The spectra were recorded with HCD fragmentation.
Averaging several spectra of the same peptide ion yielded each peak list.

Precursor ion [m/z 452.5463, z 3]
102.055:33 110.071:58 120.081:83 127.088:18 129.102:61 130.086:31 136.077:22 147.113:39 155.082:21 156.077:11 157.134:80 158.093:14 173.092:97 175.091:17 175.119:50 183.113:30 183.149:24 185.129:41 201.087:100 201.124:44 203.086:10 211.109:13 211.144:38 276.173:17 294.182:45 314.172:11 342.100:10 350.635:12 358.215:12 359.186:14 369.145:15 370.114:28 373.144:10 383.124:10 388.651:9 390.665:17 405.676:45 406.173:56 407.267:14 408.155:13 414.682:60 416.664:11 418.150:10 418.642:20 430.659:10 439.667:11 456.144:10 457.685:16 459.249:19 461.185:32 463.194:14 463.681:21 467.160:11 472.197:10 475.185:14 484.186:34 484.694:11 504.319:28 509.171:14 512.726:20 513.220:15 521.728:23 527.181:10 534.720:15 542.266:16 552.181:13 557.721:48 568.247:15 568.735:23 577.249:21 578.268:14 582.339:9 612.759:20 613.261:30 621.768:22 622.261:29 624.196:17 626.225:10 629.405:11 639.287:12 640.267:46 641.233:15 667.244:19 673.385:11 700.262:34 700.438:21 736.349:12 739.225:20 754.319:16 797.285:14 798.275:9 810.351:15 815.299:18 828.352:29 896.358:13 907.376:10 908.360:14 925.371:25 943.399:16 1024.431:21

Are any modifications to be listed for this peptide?
Yes, modified as follows: a potassium ion in place of a proton on D8.

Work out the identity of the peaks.
- y1+, 147.113
- y2+, 294.182
- y3+, 407.267
- y4+, 504.319
- y7+, 828.352
- y7++, 414.682
- y8+, 943.399
- y8++, 472.197
- y9++, 521.728
- y11++, 621.768
- b2+, 185.129
- b3+, 314.172
- y1-H2O+, 129.102
- y1-NH3+, 130.086
- y2-H2O+, 276.173
- y5-H2O+, 639.287
- y5-NH3+, 640.267
- y6-NH3+, 754.319
- y7-H2O+, 810.351
- y7-H2O++, 405.676
- y7-NH3++, 406.173
- y8-H2O+, 925.371
- y8-H2O++, 463.194
- y8-NH3++, 463.681
- y9-H2O+, 1024.431
- y9-H2O++, 512.726
- y9-NH3++, 513.220
- y10-H2O++, 577.249
- y11-H2O++, 612.759
- y11-NH3++, 613.261
- a2+, 157.134
- int. PLF, 358.215
- immonium E, 102.055
- immonium F, 120.081
- y11++ M+1, 622.261

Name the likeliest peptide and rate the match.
{"IAEVDGNDPLFK plus a potassium ion in place of a proton (+37.956 Da), site not determined": "99%"}

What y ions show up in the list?
y1, y2, y3, y4, y7, y8, y9 and y11.